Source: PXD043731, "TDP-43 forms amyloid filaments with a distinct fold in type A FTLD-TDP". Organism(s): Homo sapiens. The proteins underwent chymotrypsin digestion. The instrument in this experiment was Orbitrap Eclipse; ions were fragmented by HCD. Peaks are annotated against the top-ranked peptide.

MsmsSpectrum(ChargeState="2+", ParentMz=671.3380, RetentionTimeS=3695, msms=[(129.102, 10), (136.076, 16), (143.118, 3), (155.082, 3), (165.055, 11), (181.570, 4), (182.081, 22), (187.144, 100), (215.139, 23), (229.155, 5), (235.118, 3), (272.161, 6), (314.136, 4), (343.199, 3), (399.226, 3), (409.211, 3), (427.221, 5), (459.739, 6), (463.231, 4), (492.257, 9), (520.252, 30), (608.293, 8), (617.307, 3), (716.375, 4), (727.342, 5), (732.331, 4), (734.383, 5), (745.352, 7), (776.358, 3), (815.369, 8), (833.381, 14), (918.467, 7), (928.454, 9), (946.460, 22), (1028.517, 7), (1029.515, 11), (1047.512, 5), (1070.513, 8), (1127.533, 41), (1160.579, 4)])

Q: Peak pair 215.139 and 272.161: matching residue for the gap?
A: The gap amounts to 57.022; the matching residue is glycine (G) at residue mass 57.021.

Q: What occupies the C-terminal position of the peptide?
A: Tyrosine, i.e. Y.

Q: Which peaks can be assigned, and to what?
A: y1 182.081, y5 608.293, y6 745.352, y9 1070.513, y10 1127.533, b2 215.139, b3 272.161, b7 734.383, b9 946.460, b10 1047.512, y6-H2O 727.342, b7-H2O 716.375, b9-H2O 928.454, a2 187.144, a9 918.467, internal-GP 155.082, internal-HP 235.118, internal-PDT 314.136, internal-PDTI 427.221, internal-PEVH 463.231, Y immonium 136.076

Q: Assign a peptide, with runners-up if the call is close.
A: TLGPEVHPDTIY [almost certain, 99%]

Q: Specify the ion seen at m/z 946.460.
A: At m/z 946.460 the ion is b9, which denotes the first 9 residues (TLGPEVHPD), charge 1+.

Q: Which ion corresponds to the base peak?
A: m/z 187.144 is labelled a2, which refers to the first 2 residues (TL), charge 1+, minus CO.

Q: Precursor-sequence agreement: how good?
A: Expected m/z 671.3379; deviation +0.2 ppm.

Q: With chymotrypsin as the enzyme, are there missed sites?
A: 1; cleavage was missed after L2.